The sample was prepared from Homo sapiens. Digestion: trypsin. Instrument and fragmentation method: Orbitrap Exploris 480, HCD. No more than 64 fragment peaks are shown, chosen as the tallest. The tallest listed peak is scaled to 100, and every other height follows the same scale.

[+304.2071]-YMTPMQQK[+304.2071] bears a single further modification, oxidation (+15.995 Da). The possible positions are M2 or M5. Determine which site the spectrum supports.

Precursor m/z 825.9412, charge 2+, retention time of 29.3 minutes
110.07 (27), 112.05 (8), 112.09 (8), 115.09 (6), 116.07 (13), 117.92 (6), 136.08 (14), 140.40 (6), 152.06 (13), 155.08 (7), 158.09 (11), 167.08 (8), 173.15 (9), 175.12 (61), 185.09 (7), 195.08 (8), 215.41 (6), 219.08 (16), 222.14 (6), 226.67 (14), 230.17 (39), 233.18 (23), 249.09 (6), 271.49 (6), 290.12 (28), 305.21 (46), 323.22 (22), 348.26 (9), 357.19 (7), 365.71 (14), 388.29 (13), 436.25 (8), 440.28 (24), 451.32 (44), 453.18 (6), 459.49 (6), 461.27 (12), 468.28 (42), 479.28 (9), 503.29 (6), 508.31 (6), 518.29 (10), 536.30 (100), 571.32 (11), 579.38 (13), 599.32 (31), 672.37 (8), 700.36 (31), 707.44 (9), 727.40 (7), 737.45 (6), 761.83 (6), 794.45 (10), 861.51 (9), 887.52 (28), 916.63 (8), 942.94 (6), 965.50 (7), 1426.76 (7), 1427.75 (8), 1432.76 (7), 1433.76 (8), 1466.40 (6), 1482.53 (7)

The observation of b2+ at 599.32 and b3+ at 700.36 is consistent with M5 and inconsistent with M2. Site: M5. Peptide: [+304.2071]-YMTPM[+15.9949]QQK[+304.2071].

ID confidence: 99%
Fragment matches:
451.32 → y1+
579.38 → y2+
707.44 → y3+
468.28 → b1+
599.32 → b2+
700.36 → b3+
887.52 → y5-CH4SO+
440.28 → a1+
571.32 → a2+
672.37 → a3+
136.08 → imm. Y
305.21 → cleaved tag